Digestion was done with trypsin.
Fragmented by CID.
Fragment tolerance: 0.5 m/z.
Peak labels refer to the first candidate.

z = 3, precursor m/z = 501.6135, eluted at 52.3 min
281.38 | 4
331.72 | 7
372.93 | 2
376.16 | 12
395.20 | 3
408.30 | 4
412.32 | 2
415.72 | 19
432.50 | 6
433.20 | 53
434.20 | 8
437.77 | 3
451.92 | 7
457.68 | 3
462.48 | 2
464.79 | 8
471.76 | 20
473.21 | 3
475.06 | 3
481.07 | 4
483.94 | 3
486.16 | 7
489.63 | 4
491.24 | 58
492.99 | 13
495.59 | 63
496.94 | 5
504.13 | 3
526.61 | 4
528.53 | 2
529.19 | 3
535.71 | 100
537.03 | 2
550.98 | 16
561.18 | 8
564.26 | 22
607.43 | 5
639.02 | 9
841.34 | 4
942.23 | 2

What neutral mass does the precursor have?
Result 1501.819 Da; calc: (m/z − 1.00728) × 3.

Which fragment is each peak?
y1 +K[+229.1629] (376.16), y2 +G (433.20), y4 +GA (561.18), y5^2+ +T (331.72), b5 (841.34), b6^2+ +T (471.76), b8^2+ +GA (535.71), b9^2+ +G (564.26), b7-18^2+ (491.24), p-18^3+ (495.59), y2 13C (434.20)

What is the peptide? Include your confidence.
[+229.1629]-TFFSETGAGK[+229.1629] (0.99)

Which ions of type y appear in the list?
y1, y2, y4 and y5.